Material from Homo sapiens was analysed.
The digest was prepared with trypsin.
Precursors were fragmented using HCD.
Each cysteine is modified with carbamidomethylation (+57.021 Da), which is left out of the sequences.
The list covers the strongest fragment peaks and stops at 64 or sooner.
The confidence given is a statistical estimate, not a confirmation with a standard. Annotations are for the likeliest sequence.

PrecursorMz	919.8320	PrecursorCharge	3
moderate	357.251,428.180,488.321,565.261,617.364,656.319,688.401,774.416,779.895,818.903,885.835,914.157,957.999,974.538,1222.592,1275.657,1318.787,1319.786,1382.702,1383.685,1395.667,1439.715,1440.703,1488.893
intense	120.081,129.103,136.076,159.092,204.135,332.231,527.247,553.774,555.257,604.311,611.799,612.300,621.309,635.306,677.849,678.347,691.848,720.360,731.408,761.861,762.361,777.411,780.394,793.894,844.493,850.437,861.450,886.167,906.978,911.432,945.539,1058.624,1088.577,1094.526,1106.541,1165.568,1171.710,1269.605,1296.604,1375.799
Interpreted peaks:
mz,ion
120.081,immonium F
129.103,y1-H2O
136.076,immonium Y
159.092,immonium W
204.135,y2
332.231,y3
488.321,y5
553.774,b9^2
617.364,y6
635.306,b10^2
688.401,y13^2
691.848,b11^2
720.360,b12^2
731.408,y7
793.894,b13^2
844.493,y8
850.437,b14^2
906.978,b15^2
914.157,p-NH3^3
945.539,y9
1058.624,y10
1106.541,b9
1171.710,y11
1269.605,b10
1318.787,y12
1319.786,y12 M+1
1375.799,y13
1382.702,b11
1439.715,b12
1488.893,y14
Possible sequences:
* WKRSQAYADYIGFILTLNEGVKGK	0.99
Calculated monoisotopic mass: 2756.4650 Da; Precursor mass error: +3.3 ppm; Bonds covered: 13 of 23; Protein: Serine/threonine-protein phosphatase 2A activator (PTPA, Q15257); Protein positions: 39-62; Precursor neutral mass: 2756.474 Da; Stretches of unproven order: W1-D9, G20-V21, G23-K24